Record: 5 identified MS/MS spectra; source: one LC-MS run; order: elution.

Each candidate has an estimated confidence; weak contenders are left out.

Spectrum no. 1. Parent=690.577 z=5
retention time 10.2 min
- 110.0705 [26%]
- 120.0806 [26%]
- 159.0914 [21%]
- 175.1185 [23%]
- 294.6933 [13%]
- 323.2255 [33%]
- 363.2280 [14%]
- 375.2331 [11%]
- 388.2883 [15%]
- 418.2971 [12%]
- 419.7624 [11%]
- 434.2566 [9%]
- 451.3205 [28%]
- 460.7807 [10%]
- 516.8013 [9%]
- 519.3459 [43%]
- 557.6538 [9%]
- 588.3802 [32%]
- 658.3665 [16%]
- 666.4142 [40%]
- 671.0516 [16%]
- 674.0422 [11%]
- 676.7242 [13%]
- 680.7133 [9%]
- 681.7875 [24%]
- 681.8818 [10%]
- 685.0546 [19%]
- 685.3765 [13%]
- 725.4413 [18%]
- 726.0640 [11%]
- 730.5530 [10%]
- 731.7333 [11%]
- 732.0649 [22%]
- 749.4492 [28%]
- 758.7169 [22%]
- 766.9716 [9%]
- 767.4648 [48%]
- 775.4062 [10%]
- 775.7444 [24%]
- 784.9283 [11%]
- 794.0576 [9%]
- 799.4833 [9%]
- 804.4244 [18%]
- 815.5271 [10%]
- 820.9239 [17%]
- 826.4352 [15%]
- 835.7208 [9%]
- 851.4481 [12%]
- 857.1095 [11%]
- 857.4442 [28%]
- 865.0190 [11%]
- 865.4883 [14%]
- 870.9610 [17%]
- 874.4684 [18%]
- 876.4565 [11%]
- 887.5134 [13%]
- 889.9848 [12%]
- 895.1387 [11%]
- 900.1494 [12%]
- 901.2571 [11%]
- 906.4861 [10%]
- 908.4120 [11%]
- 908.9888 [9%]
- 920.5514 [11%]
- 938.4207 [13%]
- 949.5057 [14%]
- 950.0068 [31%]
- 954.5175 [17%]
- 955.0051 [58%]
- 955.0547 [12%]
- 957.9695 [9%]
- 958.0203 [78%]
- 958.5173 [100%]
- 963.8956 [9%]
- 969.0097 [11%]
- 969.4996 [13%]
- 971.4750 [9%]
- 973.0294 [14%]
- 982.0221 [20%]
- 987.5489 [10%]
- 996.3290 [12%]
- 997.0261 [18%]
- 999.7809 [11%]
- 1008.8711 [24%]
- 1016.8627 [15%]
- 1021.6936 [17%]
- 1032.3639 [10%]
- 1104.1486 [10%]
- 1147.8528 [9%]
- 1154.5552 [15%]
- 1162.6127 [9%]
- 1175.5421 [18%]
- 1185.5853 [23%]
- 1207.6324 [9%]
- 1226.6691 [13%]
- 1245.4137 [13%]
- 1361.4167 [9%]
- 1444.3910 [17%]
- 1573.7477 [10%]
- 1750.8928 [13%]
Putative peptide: [TMTpro]-LTFTIGTSMTTGRPNVITWNDIHHK[TMTpro] (high, 99%)
Chemical formula: C142[13C]14H248N38[15N]4O43S; Bonds covered: 12 of 24; Protein match: Probable E3 ubiquitin-protein ligase DTX3 (DTX3, Q8N9I9)
Interpreted peaks: y1 451.32 | y2 588.38 | y2++ 294.69 | y3 725.44 | y3++ 363.23 | y4++ 419.76 | y16+++ 731.73 | y17++ 1162.61 | y17+++ 775.41 | y18+++ 804.42 | y20+++ 857.11 | b1 418.30 | b2 519.35 | b3 666.41 | b4 767.46 | b23+++ 954.52 | y13-H2O++ 958.52 | y14-NH3++ 987.55 | b4-H2O 749.45 | b14-NH3++ 876.46 | immonium H 110.07 | immonium F 120.08 | immonium W 159.09 | y16+++ iso1 732.06 | y17+++ iso1 775.74 | y20+++ iso1 857.44

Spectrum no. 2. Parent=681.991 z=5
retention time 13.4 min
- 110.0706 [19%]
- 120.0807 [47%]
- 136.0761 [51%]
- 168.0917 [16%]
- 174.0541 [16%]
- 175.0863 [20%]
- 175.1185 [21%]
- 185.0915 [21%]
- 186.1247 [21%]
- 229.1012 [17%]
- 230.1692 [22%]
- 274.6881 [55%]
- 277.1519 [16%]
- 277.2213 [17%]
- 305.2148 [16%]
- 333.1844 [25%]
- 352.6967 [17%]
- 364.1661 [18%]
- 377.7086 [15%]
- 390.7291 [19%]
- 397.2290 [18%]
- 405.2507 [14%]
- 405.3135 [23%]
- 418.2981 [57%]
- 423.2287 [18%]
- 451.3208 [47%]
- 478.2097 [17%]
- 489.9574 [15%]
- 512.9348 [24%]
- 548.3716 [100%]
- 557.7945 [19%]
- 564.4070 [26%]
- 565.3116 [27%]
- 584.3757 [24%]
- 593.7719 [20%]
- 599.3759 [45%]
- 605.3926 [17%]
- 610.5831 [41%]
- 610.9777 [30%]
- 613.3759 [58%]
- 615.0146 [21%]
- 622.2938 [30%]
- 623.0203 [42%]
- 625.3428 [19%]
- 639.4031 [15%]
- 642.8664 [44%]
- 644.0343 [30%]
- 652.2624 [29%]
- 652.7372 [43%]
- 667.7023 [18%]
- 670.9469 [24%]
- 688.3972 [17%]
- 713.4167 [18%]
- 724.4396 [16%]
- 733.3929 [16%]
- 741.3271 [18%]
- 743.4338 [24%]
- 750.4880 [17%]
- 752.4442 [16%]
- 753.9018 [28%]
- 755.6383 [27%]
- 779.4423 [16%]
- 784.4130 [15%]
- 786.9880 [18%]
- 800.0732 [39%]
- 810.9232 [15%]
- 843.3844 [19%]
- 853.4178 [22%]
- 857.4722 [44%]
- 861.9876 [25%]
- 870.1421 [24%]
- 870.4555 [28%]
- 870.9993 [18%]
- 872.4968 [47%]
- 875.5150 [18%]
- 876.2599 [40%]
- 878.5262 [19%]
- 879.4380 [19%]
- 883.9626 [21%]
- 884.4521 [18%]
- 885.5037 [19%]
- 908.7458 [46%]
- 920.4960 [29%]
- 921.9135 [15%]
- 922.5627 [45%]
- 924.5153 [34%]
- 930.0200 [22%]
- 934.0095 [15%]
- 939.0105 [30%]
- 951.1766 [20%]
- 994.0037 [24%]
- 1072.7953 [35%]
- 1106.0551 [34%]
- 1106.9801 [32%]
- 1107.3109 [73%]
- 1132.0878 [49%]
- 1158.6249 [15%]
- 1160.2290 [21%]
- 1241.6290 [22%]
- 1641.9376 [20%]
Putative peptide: [TMTpro]-LPDYK[TMTpro]PYPMYPATTSLVNVVPK[TMTpro] (fairly high, 90%)
Chemical formula: C142[13C]21H256N28[15N]6O41S; Bonds covered: 7 of 21; Protein match: Cyclin-dependent kinase 5 (CDK5, Q00535)
Interpreted peaks: y1 451.32 | y2 548.37 | y2++ 274.69 | b1 418.30 | b5++ 613.38 | b7++ 743.43 | b9++ 857.47 | b10++ 939.01 | b15-H2O++ 1158.62 | immonium Y 136.08 | cleaved tag 305.21

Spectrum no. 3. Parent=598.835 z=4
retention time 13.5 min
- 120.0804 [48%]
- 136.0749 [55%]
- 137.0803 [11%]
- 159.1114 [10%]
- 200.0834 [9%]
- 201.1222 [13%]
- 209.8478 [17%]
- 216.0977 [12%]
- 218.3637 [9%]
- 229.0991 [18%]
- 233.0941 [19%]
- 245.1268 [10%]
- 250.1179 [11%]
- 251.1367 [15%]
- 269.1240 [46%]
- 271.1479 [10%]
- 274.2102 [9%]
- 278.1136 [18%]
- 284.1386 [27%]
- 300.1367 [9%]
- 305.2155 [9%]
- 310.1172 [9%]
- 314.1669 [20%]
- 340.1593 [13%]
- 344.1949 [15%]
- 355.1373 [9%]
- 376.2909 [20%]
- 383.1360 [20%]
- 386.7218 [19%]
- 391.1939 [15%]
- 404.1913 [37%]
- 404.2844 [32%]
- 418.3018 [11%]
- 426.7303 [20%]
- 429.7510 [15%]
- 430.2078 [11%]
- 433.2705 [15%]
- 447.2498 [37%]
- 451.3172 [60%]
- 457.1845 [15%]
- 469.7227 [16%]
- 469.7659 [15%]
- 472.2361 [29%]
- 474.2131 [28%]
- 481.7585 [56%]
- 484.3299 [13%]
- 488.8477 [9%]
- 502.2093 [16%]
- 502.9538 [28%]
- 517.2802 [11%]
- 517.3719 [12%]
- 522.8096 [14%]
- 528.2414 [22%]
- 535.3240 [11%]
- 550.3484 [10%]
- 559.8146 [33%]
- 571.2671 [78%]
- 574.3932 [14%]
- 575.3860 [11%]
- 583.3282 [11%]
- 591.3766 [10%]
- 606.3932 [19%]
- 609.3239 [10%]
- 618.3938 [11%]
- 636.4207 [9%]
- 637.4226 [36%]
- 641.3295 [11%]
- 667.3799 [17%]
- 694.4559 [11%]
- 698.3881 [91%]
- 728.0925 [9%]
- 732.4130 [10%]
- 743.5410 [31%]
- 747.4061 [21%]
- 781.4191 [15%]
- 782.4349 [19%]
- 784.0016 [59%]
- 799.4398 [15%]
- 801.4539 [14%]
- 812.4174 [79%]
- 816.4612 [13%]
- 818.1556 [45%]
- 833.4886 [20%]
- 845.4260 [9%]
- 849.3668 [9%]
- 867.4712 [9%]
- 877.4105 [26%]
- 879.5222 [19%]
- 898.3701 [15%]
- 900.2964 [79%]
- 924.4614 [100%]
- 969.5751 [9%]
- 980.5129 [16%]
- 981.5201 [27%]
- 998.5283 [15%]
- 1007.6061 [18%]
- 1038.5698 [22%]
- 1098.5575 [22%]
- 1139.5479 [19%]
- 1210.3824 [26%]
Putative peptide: [TMTpro]-VMYTPMAPGNYLISVK[TMTpro] (fairly high, 90%)
Chemical formula: C98[13C]14H180N20[15N]4O28S2; Bonds covered: 7 of 15; Protein match: Filamin-B (FLNB, O75369)
Interpreted peaks: y1 451.32 | y3 637.42 | b1 404.28 | b2 535.32 | b3 698.39 | b4 799.44 | b7 1098.56 | b4-H2O 781.42 | a1 376.29 | immonium Y 136.07 | cleaved tag 305.22 | immonium Y iso1 137.08

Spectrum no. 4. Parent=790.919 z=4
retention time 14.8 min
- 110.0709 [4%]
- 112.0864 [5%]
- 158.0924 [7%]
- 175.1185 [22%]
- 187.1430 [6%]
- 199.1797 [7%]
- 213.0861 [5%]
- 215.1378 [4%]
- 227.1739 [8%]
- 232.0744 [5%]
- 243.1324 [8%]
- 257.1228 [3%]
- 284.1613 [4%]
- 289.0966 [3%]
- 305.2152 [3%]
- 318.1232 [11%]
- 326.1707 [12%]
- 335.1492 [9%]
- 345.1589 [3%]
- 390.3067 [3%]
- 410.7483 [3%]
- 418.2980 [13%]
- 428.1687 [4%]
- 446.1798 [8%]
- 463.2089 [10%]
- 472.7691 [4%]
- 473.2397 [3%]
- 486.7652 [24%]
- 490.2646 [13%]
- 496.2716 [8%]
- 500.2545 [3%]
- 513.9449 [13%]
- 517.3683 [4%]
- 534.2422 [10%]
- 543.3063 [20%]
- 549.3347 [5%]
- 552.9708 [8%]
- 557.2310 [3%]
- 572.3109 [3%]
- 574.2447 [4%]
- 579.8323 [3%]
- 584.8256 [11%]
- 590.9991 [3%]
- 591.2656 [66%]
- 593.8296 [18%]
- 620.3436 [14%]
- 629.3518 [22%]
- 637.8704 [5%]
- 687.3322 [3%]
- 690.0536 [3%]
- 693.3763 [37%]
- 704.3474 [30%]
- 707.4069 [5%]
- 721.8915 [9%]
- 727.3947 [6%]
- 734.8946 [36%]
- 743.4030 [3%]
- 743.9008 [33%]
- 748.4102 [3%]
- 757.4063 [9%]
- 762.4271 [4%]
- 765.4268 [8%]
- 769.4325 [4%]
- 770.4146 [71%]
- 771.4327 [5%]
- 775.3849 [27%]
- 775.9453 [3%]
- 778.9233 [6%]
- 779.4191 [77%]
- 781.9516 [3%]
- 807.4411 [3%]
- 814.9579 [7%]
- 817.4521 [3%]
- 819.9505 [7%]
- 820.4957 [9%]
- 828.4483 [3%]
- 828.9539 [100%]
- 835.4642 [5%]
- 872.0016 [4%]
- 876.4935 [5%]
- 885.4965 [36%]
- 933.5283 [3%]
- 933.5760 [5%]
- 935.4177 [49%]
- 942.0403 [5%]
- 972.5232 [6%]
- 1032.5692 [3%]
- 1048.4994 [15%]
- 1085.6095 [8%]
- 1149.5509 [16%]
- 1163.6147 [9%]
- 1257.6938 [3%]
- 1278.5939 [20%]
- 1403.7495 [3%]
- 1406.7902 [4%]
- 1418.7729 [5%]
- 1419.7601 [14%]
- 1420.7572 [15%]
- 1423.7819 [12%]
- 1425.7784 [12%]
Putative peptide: [TMTpro]-IVGC[Carbamidomethyl]THITAQTAVLIETLC[Carbamidomethyl]ALGAQC[Carbamidomethyl]R (high, 99%)
Chemical formula: C128[13C]7H231N37[15N]2O41S3; Bonds covered: 23 of 25; Protein match: S-adenosylhomocysteine hydrolase-like protein 1 (AHCYL1, O43865)
Interpreted peaks: y1 175.12 | y2 335.15 | y3 463.21 | y4 534.24 | y5 591.27 | y6 704.35 | y7 775.38 | y8 935.42 | y9 1048.50 | y10 1149.55 | y11 1278.59 | y21++ 1163.61 | b1 418.30 | b2 517.37 | b5 835.46 | b6 972.52 | b6++ 486.77 | b7 1085.61 | b7++ 543.31 | b8++ 593.83 | b9 1257.69 | b9++ 629.35 | b10++ 693.38 | b11++ 743.90 | b12++ 779.42 | b13++ 828.95 | b14++ 885.50 | b15++ 942.04 | y1-NH3 158.09 | y2-NH3 318.12 | y3-NH3 446.18 | y5-NH3 574.24 | b5-H2O 817.45 | b8-H2O++ 584.83 | b9-H2O++ 620.34 | b11-H2O++ 734.89 | b12-H2O++ 770.41 | b13-H2O++ 819.95 | b14-H2O++ 876.49 | b15-NH3++ 933.53 | a1 390.31 | int IT-CO 187.14 | int LI-CO 199.18 | int IT 215.14 | int LI 227.17 | int C[Carbamidomethyl]A 232.07 | int IE 243.13 | int GAQ 257.12 | int QC[Carbamidomethyl] 289.10 | int LC[Carbamidomethyl]A 345.16 | immonium H 110.07 | immonium R-NH3 112.09 | cleaved tag 305.22

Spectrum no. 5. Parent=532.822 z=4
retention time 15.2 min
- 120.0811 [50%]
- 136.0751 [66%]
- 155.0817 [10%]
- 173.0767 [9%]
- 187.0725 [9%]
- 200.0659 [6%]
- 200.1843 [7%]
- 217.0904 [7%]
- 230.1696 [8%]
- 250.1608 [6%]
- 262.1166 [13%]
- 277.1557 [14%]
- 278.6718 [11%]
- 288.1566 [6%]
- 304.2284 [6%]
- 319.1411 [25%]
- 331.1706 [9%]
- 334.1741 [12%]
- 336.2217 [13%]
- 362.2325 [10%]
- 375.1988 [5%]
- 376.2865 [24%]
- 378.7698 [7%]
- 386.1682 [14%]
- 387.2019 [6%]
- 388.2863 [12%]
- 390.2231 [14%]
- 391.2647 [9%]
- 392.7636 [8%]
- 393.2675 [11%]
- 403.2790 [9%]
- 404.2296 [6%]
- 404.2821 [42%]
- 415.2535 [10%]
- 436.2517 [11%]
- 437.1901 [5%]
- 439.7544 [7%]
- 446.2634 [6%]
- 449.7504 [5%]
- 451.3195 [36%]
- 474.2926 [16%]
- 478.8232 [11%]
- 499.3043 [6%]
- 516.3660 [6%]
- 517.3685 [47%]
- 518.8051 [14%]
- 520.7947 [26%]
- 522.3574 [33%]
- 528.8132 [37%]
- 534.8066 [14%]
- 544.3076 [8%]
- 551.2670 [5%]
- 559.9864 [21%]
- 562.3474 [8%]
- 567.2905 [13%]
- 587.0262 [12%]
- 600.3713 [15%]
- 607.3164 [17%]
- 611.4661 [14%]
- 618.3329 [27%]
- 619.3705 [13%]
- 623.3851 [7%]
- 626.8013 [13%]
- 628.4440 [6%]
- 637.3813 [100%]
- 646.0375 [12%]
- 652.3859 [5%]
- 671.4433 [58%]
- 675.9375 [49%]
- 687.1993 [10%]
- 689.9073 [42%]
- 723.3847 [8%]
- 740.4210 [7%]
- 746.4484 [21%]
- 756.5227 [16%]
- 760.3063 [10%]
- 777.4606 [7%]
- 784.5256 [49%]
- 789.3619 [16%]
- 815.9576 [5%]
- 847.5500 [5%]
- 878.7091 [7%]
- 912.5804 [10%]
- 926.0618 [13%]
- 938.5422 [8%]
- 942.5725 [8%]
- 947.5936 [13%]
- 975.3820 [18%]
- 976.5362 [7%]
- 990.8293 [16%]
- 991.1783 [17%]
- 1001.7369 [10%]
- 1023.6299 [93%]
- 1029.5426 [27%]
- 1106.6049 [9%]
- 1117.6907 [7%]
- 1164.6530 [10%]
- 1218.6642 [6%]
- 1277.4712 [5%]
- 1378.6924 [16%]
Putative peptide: [TMTpro]-VLPGLYLGNFIDAK[TMTpro] (high, 99%)
Chemical formula: C89[13C]14H164N18[15N]4O25; Bonds covered: 10 of 13; Protein match: Dual specificity protein phosphatase 15 (DUSP15, Q9H1R2)
Interpreted peaks: y1 451.32 | y2 522.36 | y3 637.38 | y7++ 534.81 | b1 404.28 | b2 517.37 | b4 671.44 | b5 784.53 | b6 947.59 | b8 1117.69 | y3-H2O 619.37 | y8-NH3 1164.65 | a1 376.29 | int GNF 319.14 | int GLY 334.17 | immonium F 120.08 | immonium Y 136.08

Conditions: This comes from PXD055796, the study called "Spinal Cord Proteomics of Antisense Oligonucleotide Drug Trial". Biological source: Homo sapiens. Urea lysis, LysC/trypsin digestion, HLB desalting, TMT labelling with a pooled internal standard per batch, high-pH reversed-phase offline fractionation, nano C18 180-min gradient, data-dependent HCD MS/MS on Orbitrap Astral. Conditions of this sample: run type: fraction series; material: spinal cord tissue; extract: high-pH reversed-phase peptide fraction; fraction: 43. Digestion protease: trypsin. MS2 spectra: HCD, acquired on Orbitrap Astral.